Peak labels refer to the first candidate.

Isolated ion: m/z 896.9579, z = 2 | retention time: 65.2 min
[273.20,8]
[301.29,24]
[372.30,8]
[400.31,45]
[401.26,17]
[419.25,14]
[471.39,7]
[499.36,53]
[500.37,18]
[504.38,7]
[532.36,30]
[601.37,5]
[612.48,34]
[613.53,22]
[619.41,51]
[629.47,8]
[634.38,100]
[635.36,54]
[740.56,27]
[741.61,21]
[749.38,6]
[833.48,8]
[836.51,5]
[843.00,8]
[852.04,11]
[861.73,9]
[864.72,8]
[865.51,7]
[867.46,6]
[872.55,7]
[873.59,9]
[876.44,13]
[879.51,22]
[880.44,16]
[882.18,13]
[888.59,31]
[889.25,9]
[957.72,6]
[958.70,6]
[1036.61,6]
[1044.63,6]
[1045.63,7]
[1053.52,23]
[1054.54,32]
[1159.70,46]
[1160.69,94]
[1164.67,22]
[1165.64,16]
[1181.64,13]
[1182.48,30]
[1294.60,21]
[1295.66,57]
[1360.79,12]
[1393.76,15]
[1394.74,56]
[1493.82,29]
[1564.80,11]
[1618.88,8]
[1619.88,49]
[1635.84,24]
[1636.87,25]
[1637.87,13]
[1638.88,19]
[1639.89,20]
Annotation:
* 634.38 = y6
* 749.38 = y7 +D
* 836.51 = y8 +S
* 1053.52 = y10 +C(+57.02)G
* 1181.64 = y11 +Q
* 1294.60 = y12 +L
* 1393.76 = y13 +V
* 301.29 = b1 +(+229.16)-A
* 400.31 = b2 +V
* 499.36 = b3 +V
* 612.48 = b4 +L
* 740.56 = b5 +Q
* 957.72 = b7 +C(+57.02)G
* 1044.63 = b8 +S
* 1159.70 = b9 +D
* 1618.88 = b14
* 876.44 = y9-NH3
* 1036.61 = y10-NH3
* 372.30 = a2
* 471.39 = a3
* 872.55 = a6
* 401.26 = b2 M+1
* 500.37 = b3 M+1
* 635.36 = y6 M+1
Peptide candidates:
  (+229.16)-AVVLQC(+57.02)GSDSLSGDR	almost certain, 99%
Modified residues: a TMT 6/10/11-plex tag on the N-terminus and carbamidomethylation on C6
Elemental formula: C70[13C]4H126N21[15N]O27S
Calculated mass: 1791.8988 Da
Explained intensity: 40%
Backbone bonds with an ion: 9 of 14
Taxon: Homo sapiens

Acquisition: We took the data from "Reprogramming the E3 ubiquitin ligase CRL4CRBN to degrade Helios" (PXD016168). The biological material was derived from Homo sapiens. Sample details: run type: fraction series; strain: Jurkat; material: cells; health: T-cell acute lymphoblastic leukemia cell line; time: 4 hours; tmt channels: vehicle (DMSO) x3, ALV1 1 µM, ALV2 1 µM; fraction: 18. The proteins had been digested by trypsin. Instrument used: Orbitrap Fusion Lumos. Fragmentation used: CID. Fragment masses are of low resolution, good to about 0.5 m/z.